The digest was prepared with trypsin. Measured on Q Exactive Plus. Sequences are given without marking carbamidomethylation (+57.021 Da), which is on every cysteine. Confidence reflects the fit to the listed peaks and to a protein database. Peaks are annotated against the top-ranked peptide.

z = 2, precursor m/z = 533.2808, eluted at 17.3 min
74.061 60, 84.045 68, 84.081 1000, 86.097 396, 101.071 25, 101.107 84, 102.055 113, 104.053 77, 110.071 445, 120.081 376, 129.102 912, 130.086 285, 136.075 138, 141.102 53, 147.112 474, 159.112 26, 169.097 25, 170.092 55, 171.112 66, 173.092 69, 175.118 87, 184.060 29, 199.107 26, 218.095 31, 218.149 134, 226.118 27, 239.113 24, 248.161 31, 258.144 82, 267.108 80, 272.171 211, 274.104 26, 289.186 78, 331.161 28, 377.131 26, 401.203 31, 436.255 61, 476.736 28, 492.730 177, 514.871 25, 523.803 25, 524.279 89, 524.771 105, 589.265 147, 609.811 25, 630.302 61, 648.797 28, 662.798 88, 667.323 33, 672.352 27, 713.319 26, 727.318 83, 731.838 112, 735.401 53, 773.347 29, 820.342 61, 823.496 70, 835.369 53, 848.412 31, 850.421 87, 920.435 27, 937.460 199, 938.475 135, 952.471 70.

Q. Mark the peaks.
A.
84.081,Imm-K-NH3
129.102,y1-H2O
147.112,y1
86.097,Imm-L/I
120.081,Imm-F
130.086,y1-NH3
937.460,y9
218.149,y2
102.055,Imm-E
524.771,parent-NH3(2+)
524.279,parent-H2O(2+)
850.421,y8
101.107,a1
289.186,y3
84.045,Imm-E-H2O
436.255,y4
630.302,b6
735.401,y7
848.412,b8
331.161,b3
920.435,y9-NH3
199.107,b2-NH3

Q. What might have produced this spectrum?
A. KSDGEIFAAK 99%